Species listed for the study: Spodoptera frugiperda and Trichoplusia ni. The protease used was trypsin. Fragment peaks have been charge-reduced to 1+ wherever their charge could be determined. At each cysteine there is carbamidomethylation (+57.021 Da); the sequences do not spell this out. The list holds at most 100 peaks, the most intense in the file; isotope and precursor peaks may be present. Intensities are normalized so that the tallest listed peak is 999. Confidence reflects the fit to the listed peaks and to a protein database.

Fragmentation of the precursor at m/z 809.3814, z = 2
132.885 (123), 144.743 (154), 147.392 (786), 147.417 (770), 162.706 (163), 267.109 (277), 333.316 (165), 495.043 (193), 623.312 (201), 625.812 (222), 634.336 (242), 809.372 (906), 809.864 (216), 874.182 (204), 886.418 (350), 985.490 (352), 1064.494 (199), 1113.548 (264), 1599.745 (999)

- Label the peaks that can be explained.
  y5 at 634.336, y7 at 886.418, y8 at 985.490, y9 at 1113.548, y10²⁺ at 625.812, b2 at 267.109

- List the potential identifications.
  EHTHQVHDMQLSR, probability 99%

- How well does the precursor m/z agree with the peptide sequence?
  The expected m/z is 809.3812, making the error +0.3 ppm.

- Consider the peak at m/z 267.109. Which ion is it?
  m/z 267.109 corresponds to b2, i.e. the first 2 residues (EH), charge 1+.

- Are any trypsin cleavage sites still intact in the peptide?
  Count: 0.